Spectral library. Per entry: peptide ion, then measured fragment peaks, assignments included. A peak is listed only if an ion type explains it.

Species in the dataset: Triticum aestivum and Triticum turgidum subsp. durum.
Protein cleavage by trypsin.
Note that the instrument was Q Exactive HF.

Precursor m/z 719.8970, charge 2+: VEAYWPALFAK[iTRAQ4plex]
120.080 5 immonium F
136.075 29 immonium Y
145.109 10 whole tag
159.091 16 immonium W
169.097 10 int(PA)
201.087 3 int(EA)
201.123 12 a2
229.118 33 b2
282.181 8 int(PAL)
291.214 21 y1
300.155 28 b3
322.155 3 int(YW-28)
350.148 5 int(YW)
362.251 21 y2
364.147 5 int(EAY)
395.749 3 y6^2
429.250 3 int(PALF)
509.320 27 y3
622.406 14 y4
649.293 3 b5
693.433 9 y5
790.492 100 y6
976.563 22 y7
1139.640 3 y8
How sure: 0.99

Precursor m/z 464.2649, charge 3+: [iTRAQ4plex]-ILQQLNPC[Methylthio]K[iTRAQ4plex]
101.071 16 immonium Q
145.109 29 whole tag
228.134 3 int(LN)
230.198 5 a1
258.193 17 b1
291.214 48 y1
371.276 27 b2
440.210 51 y2
471.341 8 a3
499.334 76 b3
537.263 100 y3
599.401 5 a4
610.371 4 b4-17
627.392 63 b4
634.278 4 y4-17
651.308 13 y4
740.476 9 b5
How sure: 0.99

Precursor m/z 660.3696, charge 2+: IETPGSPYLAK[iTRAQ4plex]
136.075 1 immonium Y
155.081 10 int(PG)
157.096 1 int(SP-28)
171.112 3 int(TP-28)
181.097 2 int(TP-18)
185.092 2 int(SP)
199.107 3 int(TP)
213.086 3 int(ET-18)
215.138 25 a2
224.102 4 int(PGS-18)
231.096 3 int(ET)
233.128 8 int(PY-28)
238.118 5 int(TPG-18)
242.113 17 int(PGS)
243.133 40 b2
256.128 3 int(TPG)
261.122 9 int(PY)
291.217 20 y1
326.172 2 b3-18
330.144 4 int(SPY-18)
339.165 1 int(PGSP)
343.160 5 int(TPGS)
344.181 6 b3
348.153 2 int(SPY)
362.254 34 y2
374.207 5 int(PYL)
445.246 3 int(PYLA)
475.338 31 y3
502.226 3 int(PGSPY)
567.274 2 b6-18
615.312 4 int(PGSPYL)
638.400 17 y4
735.452 100 y5
804.476 11 y6-18
822.484 21 y6
861.497 2 y7-18
879.505 26 y7
958.543 7 y8-18
976.557 96 y8
1059.596 10 y9-18
1077.602 28 y9
How sure: 0.99

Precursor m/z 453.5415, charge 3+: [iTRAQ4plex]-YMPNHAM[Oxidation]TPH
110.071 100 immonium H
136.075 8 immonium Y
145.109 20 whole tag
156.076 33 y1
235.117 15 y2-18
253.129 34 y2
280.177 4 a1
308.171 9 b1
394.186 16 b5^2
437.213 5 y4-64
439.211 20 b2
650.306 34 b4
770.339 14 b5-17
858.400 12 b6
How sure: 0.99